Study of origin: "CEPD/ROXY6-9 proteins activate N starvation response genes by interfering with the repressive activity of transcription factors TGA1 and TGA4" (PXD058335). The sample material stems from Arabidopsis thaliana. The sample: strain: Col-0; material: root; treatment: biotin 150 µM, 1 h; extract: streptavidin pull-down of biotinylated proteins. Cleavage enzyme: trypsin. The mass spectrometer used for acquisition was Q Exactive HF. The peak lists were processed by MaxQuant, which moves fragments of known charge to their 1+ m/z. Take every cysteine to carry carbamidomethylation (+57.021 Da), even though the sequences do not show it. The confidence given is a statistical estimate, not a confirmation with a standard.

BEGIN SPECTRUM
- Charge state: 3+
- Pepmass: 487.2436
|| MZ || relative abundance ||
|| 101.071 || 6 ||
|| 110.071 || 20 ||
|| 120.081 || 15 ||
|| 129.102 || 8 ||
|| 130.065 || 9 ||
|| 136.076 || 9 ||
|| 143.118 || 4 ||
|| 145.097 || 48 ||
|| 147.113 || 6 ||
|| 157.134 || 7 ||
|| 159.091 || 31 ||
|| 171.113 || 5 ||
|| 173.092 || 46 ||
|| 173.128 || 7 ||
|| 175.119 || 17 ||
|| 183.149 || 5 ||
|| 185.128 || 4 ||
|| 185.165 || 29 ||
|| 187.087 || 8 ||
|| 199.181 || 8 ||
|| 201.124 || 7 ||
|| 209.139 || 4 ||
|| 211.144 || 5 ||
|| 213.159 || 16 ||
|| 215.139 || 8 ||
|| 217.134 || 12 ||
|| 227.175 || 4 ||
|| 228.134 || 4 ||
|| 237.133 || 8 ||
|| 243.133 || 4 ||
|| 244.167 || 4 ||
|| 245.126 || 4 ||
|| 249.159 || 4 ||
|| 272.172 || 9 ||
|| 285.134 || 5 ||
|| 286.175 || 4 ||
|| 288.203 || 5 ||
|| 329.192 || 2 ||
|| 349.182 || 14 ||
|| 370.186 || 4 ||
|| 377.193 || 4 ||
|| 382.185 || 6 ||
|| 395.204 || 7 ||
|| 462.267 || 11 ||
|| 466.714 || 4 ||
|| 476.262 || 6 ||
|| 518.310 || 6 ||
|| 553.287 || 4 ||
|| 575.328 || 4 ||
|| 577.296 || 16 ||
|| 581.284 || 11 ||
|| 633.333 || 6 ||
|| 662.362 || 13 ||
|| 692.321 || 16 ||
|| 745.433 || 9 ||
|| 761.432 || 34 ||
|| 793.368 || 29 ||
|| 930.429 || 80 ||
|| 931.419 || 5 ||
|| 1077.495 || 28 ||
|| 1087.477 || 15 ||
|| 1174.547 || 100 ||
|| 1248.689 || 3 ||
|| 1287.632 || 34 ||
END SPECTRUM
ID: TALPFHCDMVLR (confidence 99%)
PTMs: only the fixed ones
Elemental formula: C64H102N18O17S2
Share of listed intensity explained: 61%
Cleavages seen: 9 of 11
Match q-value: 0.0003
Measured neutral mass: 1458.709 Da
Order not shown by the fragments: T1-A2, M9-V10
Interpreted peaks:
175.119  y1
288.203  y2
518.310  y4
633.333  y5
793.368  y6
930.429  y7
1077.495  y8
1174.547  y9
1287.632  y10
173.092  b2
286.175  b3
145.097  a2
157.134  internal AL-CO
183.149  internal LP-CO
185.128  internal AL
185.165  internal VL-CO
211.144  internal LP
213.159  internal VL
217.134  internal PF-CO
245.126  internal PF
285.134  internal FH
382.185  internal PFH
110.071  imm(H)
120.081  imm(F)